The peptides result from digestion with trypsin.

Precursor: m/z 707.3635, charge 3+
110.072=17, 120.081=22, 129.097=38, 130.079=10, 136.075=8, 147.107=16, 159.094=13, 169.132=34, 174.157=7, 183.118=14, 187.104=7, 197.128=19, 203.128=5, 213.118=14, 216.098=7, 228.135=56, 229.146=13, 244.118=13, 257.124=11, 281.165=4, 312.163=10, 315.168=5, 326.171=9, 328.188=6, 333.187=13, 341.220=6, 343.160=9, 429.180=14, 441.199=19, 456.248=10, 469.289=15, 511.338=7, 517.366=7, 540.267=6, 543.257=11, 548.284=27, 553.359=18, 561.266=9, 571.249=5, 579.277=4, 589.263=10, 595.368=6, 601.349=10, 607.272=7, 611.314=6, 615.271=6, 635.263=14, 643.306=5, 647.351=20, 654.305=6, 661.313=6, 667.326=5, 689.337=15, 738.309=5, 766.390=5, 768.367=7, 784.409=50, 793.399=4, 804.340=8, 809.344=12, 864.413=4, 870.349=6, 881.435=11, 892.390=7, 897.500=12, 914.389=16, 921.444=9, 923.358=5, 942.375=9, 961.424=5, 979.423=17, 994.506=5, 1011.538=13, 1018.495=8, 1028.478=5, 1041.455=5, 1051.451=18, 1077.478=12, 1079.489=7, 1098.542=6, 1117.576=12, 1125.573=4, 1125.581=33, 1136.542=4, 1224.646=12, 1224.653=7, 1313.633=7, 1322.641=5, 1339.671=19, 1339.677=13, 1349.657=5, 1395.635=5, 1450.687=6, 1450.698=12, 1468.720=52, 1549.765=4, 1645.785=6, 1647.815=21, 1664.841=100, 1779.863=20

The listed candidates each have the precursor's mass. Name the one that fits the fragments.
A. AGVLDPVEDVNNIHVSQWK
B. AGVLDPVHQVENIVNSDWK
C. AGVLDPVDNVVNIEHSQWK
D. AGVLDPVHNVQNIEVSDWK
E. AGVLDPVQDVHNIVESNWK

AGVLDPVEDVNNIHVSQWK, candidate A. b and y ions matched: 14 for A, 8 for B, 10 for C, 8 for D and 9 for E.

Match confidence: 99%
Fragment assignments:
110.072	imm. H
159.094	imm. W
169.132	internal PV-CO
197.128	internal PV
216.098	internal SQ
228.135	b3
315.168	internal VSQ
326.171	internal LDP
328.188	internal VLD
341.220	b4
441.199	internal DPVE
456.248	b5
540.267	internal PVEDV
548.284	y4
647.351	y5
784.409	y6
881.435	y15-H2O 2+
897.500	y7
994.506	y8-NH3
1011.538	y8
1125.581	y9
1224.646	y10
1322.641	y11-NH3
1339.677	y11
1450.698	y12-H2O
1468.720	y12
1549.765	y13-H2O
1647.815	y14-NH3
1664.841	y14
1779.863	y15